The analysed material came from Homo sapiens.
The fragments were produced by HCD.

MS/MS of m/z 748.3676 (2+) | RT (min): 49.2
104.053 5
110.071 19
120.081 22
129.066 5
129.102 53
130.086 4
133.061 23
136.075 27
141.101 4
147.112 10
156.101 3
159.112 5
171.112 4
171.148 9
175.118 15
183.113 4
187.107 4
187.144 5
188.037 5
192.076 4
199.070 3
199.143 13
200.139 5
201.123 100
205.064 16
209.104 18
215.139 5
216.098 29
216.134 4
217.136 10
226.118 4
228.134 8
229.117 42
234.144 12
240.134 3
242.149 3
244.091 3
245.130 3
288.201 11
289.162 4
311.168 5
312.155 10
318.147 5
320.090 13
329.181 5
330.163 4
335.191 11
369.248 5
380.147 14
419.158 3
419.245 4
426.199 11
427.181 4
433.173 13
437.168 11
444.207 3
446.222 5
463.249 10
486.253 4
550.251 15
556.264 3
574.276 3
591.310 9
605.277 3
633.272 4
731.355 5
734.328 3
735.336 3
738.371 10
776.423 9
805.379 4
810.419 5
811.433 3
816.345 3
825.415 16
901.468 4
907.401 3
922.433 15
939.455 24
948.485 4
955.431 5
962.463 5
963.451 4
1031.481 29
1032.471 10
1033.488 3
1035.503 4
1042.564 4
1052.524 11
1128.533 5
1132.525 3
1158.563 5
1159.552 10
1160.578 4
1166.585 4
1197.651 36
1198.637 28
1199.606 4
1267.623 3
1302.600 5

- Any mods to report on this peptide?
  No, none.

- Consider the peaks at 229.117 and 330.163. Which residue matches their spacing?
  The residue matching the gap of 101.046 is threonine (T), residue mass 101.048.

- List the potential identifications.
  DITNLNSFQQTSK, 90%

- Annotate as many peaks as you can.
    120.081 immonium F
  129.102 y_1-H2O
  130.086 y_1-NH3
  147.112 y_1
  201.123 a_2
  216.134 y_2-H2O
  229.117 b_2
  234.144 y_2
  311.168 internal ITN-H2O
  312.155 b_3-H2O
  329.181 internal ITN
  330.163 b_3
  335.191 y_3
  426.199 b_4-H2O
  427.181 b_4-NH3
  444.207 b_4
  446.222 y_4-NH3
  463.249 y_4
  574.276 y_5-NH3
  591.310 y_5
  738.371 y_6
  825.415 y_7
  922.433 y_8-NH3
  939.455 y_8
  1033.488 b_9
  1035.503 y_9-NH3
  1052.524 y_9
  1166.585 y_10
  1267.623 y_11

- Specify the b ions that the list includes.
  b2, b3, b4 and b9.

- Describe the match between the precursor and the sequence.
  Referenced to the computed m/z of 748.3730, the error is -7.2 ppm.

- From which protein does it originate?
  Ras-related protein Rab-6B (RAB6B, Q9NRW1), residues 94 to 106.